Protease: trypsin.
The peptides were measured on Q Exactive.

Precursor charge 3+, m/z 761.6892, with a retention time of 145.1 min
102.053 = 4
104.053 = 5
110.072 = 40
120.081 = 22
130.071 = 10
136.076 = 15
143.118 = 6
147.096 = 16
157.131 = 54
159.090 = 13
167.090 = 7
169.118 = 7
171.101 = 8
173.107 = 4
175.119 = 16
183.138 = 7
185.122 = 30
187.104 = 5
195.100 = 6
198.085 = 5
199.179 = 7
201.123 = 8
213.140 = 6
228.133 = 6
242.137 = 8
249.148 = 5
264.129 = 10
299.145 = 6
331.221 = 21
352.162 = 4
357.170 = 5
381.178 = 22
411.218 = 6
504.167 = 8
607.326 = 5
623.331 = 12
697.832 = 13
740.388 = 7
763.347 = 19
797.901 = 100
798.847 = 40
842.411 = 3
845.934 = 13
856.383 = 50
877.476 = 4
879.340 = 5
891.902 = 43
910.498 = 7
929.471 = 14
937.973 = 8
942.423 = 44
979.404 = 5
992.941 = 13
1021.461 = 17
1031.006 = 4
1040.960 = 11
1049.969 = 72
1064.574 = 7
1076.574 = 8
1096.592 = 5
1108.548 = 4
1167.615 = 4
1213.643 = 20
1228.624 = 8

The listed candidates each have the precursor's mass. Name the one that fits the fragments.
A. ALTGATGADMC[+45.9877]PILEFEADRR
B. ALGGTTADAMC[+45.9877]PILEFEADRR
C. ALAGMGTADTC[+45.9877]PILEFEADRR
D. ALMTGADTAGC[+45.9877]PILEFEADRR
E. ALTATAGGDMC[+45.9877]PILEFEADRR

ALGGTTADAMC[+45.9877]PILEFEADRR, listed as B. How many b and y ions does each candidate match? 7 for A, 11 for B, 6 for C, 5 for D and 6 for E.

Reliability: almost certain
Identified fragments: 104.053 = imm(M), 120.081 = imm(F), 157.131 = a2, 175.119 = y1, 228.133 = internal-LGG, 331.221 = y2, 623.331 = y10^2+, 697.832 = y11^2+, 763.347 = y12^2+, 856.383 = y14^2+, 891.902 = y15^2+, 942.423 = y16^2+, 992.941 = y17^2+, 1021.461 = y18^2+, 1040.960 = y19-H2O^2+, 1049.969 = y19^2+, 1228.624 = y10-NH3